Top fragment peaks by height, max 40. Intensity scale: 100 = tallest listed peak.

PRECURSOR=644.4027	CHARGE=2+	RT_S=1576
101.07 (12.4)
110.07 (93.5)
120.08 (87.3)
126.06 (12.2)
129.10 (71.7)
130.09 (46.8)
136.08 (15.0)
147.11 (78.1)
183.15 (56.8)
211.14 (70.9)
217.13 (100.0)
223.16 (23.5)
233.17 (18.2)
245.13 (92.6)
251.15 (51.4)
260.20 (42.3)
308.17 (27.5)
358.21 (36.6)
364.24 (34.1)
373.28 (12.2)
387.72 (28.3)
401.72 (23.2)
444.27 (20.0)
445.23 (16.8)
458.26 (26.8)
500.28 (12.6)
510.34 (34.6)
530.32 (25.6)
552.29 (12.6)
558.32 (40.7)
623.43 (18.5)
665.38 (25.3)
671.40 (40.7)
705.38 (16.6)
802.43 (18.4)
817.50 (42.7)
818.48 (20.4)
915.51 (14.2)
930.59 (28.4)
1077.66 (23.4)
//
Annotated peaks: 147.11: y1+; 260.20: y2+; 373.28: y3+; 510.34: y4+; 623.43: y5+; 817.50: y7+; 930.59: y8+; 1077.66: y9+; 211.14: b2+; 358.21: b3+; 665.38: b6+; 915.51: b8+; 458.26: b8++; 129.10: y1-H2O+; 130.09: y1-NH3+; 183.15: a2+; 217.13: PF-CO internal; 223.16: HL-CO internal; 245.13: PF internal; 251.15: HL internal; 308.17: IGH internal; 364.24: LHL internal; 445.23: GHLH internal; 552.29: PFIGH internal; 110.07: imm H; 120.08: imm F
Leading candidate: LPFIGHLHLLK
Assignment confidence: 99%
Mods: none; Formula: C64H102N16O12; Matched intensity: 79%; Measured neutral mass: 1286.791 Da

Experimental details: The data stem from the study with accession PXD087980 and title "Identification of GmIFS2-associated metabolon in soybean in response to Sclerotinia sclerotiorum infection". The biological material was derived from Glycine max. Digestion of the proteins employed trypsin. Instrument | Q Exactive.